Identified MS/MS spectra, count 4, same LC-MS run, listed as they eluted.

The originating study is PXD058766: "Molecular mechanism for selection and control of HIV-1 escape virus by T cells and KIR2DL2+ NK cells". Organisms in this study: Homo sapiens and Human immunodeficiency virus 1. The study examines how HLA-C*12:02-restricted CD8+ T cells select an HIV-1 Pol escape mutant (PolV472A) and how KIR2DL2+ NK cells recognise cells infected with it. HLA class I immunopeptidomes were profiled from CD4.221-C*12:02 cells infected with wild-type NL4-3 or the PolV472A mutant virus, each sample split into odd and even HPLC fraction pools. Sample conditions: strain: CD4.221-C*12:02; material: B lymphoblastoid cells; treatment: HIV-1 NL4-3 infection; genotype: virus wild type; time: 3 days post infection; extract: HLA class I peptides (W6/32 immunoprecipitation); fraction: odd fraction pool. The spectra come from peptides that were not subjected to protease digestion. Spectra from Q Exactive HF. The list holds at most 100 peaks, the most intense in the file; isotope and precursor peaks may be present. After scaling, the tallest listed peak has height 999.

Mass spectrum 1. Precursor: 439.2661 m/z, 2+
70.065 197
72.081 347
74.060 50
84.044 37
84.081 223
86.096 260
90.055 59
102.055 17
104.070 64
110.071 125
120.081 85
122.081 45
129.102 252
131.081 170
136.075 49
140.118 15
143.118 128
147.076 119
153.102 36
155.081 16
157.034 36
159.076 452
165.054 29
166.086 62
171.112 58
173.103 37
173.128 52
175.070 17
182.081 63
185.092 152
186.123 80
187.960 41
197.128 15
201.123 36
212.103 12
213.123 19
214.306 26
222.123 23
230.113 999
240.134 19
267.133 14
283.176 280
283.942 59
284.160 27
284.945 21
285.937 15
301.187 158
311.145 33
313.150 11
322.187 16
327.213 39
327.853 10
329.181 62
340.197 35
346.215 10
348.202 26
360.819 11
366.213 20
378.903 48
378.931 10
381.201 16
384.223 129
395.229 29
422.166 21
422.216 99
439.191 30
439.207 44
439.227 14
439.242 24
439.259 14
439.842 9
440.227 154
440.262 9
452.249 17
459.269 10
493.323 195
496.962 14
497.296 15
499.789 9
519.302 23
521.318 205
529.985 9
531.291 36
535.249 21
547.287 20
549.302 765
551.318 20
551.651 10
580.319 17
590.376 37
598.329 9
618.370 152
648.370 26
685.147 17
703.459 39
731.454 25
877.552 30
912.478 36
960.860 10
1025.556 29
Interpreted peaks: {"90.055": "y(1) +A", "147.076": "y(2) +G", "551.318": "y(6)", "171.112": "b(2) +VA", "327.213": "b(3) +R", "521.318": "b(5) +PP", "618.370": "b(6) +P", "731.454": "b(7) +I", "153.102": "b(2)-H2O", "143.118": "a(2)", "493.323": "a(5)", "590.376": "a(6)", "703.459": "a(7)", "70.065": "immonium P", "72.081": "immonium V", "86.096": "immonium L/I"}
Sequence: VARPPPIGA
Certainty: probable
Modifications: none
Theoretical neutral mass: 876.5181 Da
Order not shown by the fragments: V1-A2

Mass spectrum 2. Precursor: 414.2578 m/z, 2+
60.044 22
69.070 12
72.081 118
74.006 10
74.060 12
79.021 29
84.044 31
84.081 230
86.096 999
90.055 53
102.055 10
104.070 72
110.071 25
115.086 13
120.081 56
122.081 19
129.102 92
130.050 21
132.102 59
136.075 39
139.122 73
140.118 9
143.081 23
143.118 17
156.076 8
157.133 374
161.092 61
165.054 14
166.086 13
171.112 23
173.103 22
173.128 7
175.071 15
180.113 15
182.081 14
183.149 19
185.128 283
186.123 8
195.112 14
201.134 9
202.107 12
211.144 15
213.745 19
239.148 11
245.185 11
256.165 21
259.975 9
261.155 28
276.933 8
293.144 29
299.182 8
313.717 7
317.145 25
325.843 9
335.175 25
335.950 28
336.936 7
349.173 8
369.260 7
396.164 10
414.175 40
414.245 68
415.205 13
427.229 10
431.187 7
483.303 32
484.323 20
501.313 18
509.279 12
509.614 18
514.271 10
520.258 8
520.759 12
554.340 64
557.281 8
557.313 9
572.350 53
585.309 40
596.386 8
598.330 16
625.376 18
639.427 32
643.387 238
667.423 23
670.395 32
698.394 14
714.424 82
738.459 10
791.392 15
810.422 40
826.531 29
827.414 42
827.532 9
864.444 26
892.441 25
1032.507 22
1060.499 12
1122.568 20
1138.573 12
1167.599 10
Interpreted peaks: {"90.055": "y(1) +A", "161.092": "y(2) +A", "501.313": "y(5) +RLA", "572.350": "y(6) +A", "643.387": "y(7) +A", "714.424": "y(8) +A", "185.128": "b(2) +LA", "256.165": "b(3) +A", "483.303": "b(5) +AR", "596.386": "b(6) +L", "667.423": "b(7) +A", "738.459": "b(8) +A", "143.081": "y(2)-H2O", "157.133": "a(2)", "639.427": "a(7)", "299.182": "internal-AAR", "86.096": "immonium L/I"}
Sequence: LAAARLAAA
Certainty: confident
Modifications: none
Theoretical neutral mass: 826.5025 Da
Order not shown by the fragments: none

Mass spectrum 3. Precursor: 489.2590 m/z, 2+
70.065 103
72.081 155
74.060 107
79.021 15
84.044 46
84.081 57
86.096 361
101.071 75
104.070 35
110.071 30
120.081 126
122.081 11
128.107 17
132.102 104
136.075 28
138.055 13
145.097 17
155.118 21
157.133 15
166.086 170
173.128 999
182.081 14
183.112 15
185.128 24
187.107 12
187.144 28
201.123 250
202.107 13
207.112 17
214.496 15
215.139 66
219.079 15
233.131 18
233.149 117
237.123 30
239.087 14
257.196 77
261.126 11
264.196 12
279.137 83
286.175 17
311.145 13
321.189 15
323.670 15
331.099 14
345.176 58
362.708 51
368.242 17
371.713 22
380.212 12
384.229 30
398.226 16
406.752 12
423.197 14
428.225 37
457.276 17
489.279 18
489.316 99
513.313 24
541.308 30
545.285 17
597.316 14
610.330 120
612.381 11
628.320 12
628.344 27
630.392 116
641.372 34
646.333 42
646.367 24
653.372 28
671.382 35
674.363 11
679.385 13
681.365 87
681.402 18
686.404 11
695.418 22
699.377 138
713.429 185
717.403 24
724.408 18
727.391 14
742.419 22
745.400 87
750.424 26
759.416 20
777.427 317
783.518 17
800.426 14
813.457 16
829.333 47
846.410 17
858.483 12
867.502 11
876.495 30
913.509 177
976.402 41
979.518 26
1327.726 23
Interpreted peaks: {"132.102": "y(1) +L", "279.137": "y(2) +M(ox)", "428.225": "b(4)", "541.308": "b(5) +I", "628.344": "b(6) +S", "699.377": "b(7) +A", "846.410": "b(8) +M(ox)", "215.139": "y(2)-CH4SO", "261.126": "y(2)-H2O", "286.175": "y(3)-CH4SO", "610.330": "b(6)-H2O", "681.365": "b(7)-H2O", "513.313": "a(5)", "671.382": "a(7)", "84.044": "immonium E-H2O", "86.096": "immonium L/I"}
Sequence: RAAEISAM(ox)L
Certainty: probable
Modifications: oxidation on M8
Theoretical neutral mass: 976.5012 Da
Order not shown by the fragments: R1-E4

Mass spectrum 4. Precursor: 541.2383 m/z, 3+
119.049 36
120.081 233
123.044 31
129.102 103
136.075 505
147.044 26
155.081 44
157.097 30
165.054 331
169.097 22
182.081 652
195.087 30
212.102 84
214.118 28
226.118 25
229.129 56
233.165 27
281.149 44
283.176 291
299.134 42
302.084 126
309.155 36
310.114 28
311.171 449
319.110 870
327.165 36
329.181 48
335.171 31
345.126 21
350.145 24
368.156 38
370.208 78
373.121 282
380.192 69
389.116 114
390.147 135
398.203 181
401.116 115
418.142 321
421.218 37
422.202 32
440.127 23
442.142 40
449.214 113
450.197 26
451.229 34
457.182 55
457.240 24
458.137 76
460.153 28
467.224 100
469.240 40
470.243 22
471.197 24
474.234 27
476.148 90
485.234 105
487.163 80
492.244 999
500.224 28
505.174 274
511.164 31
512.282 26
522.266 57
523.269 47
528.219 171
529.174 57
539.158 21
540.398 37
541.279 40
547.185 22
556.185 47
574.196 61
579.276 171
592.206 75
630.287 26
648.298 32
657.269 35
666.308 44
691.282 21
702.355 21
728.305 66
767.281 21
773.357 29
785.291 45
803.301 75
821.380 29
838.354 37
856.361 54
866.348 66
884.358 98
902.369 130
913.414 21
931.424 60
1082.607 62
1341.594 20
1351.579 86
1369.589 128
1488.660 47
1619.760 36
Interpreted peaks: {"773.357": "y(6)", "931.424": "y(8) +GT", "195.087": "b(2) +HG", "310.114": "b(3) +D", "457.182": "b(4) +F", "528.219": "b(5) +A", "691.282": "b(6) +Y", "1369.589": "b(12)", "913.414": "y(8)-H2O", "1351.579": "b(12)-H2O", "500.224": "a(5)", "1341.594": "a(12)", "120.081": "immonium F", "136.075": "immonium Y"}
Sequence: HGDFAYGTYRSNFS
Certainty: probable
Modifications: none
Theoretical neutral mass: 1620.6957 Da
Order not shown by the fragments: H1-G2, G7-T8, Y9-N12, F13-S14